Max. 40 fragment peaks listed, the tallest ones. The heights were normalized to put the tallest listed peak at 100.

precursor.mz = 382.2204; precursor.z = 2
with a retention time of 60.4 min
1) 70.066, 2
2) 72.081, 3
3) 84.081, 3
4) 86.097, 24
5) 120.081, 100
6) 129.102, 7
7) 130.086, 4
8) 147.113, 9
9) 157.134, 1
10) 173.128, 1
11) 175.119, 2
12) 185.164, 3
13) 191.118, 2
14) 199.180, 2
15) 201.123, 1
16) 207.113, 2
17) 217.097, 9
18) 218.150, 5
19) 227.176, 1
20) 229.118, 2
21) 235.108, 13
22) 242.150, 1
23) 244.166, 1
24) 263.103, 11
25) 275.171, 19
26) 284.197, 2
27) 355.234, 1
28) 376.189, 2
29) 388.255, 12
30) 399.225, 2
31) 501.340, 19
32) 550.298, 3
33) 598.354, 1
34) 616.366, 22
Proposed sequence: FDLLGAK
Confidence: very strong
Lower-ranked matches: none in contention
Modifications: none; Molecular formula: C36H58N8O10; Calculated monoisotopic mass: 762.4276 Da; Share of listed intensity explained: 90%; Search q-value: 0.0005; Precursor neutral mass: 762.426 Da; Stretches of unproven order: none
Explained peaks: imm. F = 120.081 | imm. L/I = 86.097 | y6 = 616.366 | y3 = 275.171 | y5 = 501.340 | a2 = 235.108 | y4 = 388.255 | b2 = 263.103 | y1 = 147.113 | y1-H2O = 129.102 | y2 = 218.150 | y1-NH3 = 130.086 | imm. K-NH3 = 84.081 | internal LLG = 284.197 | internal DL = 229.118 | internal LL-CO = 199.180 | internal DLLG = 399.225 | b3 = 376.189 | y2-NH3 = 201.123 | internal LLGA = 355.234 | y6-H2O = 598.354 | internal LL = 227.176 | internal LGA = 242.150

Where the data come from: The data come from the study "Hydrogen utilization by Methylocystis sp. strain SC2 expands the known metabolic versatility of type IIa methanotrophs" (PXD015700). The biological material was derived from Methylocystis hydrogenophila. The study tests whether the type IIa methanotroph Methylocystis sp. strain SC2 can use hydrogen together with methane to raise biomass and protein yield. Cultures were grown at different CH4/O2 ratios with or without added H2, and their proteomes were compared by label-free proteomics. Experimental condition: strain: SC2; material: cells. The proteins underwent trypsin digestion. Note that the instrument was Q Exactive.